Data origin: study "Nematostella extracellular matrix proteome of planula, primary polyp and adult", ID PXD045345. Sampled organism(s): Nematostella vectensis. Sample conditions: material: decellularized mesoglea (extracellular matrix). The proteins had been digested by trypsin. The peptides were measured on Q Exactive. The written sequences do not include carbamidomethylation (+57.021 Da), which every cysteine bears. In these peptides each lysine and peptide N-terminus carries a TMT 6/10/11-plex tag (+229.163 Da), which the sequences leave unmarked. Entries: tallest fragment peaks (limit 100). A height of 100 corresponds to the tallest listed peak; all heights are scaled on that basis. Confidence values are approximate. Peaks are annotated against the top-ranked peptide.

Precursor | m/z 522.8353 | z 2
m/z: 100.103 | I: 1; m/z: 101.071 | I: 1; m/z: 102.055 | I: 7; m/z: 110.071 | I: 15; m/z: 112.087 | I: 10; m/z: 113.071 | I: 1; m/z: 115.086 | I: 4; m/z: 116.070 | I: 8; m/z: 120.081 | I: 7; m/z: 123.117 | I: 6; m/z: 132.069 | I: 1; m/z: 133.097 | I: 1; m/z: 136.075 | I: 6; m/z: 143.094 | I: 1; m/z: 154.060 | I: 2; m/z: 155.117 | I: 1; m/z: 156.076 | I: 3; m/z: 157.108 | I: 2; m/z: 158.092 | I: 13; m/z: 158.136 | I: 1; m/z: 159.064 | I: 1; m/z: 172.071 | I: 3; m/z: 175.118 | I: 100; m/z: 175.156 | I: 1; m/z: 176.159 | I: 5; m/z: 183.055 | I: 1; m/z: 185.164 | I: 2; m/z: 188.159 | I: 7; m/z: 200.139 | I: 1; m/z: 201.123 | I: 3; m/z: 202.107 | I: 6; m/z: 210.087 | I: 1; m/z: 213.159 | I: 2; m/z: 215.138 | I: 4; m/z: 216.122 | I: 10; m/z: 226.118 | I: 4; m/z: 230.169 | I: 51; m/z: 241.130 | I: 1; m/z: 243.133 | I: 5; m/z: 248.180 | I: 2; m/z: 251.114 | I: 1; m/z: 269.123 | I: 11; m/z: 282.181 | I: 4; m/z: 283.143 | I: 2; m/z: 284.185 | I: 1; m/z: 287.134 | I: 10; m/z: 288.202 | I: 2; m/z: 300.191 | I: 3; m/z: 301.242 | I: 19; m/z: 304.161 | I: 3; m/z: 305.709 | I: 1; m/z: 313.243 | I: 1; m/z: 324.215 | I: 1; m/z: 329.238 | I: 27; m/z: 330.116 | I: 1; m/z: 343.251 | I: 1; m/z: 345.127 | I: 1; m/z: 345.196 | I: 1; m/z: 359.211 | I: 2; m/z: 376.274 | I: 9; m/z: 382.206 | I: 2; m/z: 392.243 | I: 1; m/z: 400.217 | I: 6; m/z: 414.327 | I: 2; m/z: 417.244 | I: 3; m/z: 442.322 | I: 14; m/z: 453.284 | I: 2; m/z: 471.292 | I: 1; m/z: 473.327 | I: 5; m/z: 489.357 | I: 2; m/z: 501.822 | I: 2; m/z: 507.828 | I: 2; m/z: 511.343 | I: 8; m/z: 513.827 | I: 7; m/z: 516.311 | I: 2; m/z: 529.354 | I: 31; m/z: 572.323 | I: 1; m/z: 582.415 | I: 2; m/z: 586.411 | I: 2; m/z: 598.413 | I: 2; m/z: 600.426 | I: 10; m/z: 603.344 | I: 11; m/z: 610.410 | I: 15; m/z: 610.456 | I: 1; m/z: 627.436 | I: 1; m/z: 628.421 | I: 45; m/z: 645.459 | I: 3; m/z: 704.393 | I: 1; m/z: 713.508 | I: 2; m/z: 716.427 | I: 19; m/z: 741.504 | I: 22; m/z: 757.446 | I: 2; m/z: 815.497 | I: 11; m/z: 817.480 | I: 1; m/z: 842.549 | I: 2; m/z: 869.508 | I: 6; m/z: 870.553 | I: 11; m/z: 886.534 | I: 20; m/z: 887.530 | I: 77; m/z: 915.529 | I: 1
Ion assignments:
mz,ion
175.118,y1 +R
304.161,y2 +E
417.244,y3 +I
516.311,y4 +V
603.344,y5 +S
716.427,y6 +L
329.238,b1 +V
442.322,b2 +L
529.354,b3 +S
628.421,b4 +V
741.504,b5 +I
870.553,b6 +E
157.108,y1-H2O
158.092,y1-NH3
287.134,y2-NH3
400.217,y3-NH3
511.343,b3-H2O
610.410,b4-H2O
301.242,a1
414.327,a2
600.426,a4
713.508,a5
842.549,a6
513.827,parent-H2O^2
185.164,int(VI-CO)
201.123,int(LS)
213.159,int(VI)
215.138,int(IE-CO)
243.133,int(IE)
282.181,int(LSV-H2O)
300.191,int(LSV)
102.055,immonium E
112.087,immonium R-NH3
230.169,whole tag
Hits:
- VLSVIER 0.70
- VISVIER 0.30